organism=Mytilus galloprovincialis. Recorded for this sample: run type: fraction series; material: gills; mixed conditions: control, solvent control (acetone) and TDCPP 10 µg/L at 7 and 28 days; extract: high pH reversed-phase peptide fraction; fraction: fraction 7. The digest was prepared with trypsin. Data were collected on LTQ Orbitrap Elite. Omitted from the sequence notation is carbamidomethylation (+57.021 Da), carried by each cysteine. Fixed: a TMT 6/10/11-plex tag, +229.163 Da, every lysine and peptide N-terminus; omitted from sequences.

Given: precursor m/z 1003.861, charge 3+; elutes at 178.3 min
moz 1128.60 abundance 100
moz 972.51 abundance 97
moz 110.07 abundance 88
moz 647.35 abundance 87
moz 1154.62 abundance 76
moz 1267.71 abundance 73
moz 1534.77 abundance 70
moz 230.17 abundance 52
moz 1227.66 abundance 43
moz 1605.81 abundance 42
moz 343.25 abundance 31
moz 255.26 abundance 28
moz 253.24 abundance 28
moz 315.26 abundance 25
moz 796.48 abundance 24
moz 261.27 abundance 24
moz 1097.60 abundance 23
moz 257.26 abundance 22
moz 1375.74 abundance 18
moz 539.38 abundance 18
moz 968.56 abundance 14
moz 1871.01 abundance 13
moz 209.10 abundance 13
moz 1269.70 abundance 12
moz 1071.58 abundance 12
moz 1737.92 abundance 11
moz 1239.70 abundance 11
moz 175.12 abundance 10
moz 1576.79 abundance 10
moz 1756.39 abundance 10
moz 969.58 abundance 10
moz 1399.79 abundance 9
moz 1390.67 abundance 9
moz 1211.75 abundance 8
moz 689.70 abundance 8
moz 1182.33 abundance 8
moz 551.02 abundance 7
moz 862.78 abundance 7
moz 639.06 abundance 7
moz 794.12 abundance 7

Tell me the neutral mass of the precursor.
The value is 3008.561 Da, the product of (m/z − 1.00728) and 3.

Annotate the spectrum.
175.12 -> y1; 647.35 -> y6; 972.51 -> y9; 1071.58 -> y10; 1128.60 -> y11; 1227.66 -> y12; 1534.77 -> y14; 1605.81 -> y15; 343.25 -> b1; 539.38 -> b3; 796.48 -> b5; 968.56 -> b7; 1097.60 -> b8; 1154.62 -> b9; 1267.71 -> b10; 315.26 -> a1; 209.10 -> int. HA; 110.07 -> imm H; 230.17 -> cleaved tag

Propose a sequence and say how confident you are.
LPVQETAEGLHACFVGVPLDIGTSNR
Confidence: very strong

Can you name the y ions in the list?
y1, y6, y9, y10, y11, y12, y14 and y15.

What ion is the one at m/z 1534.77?
m/z 1534.77 is identified as y14, representing the last 14 residues (CFVGVPLDIGTSNR), charge 1+.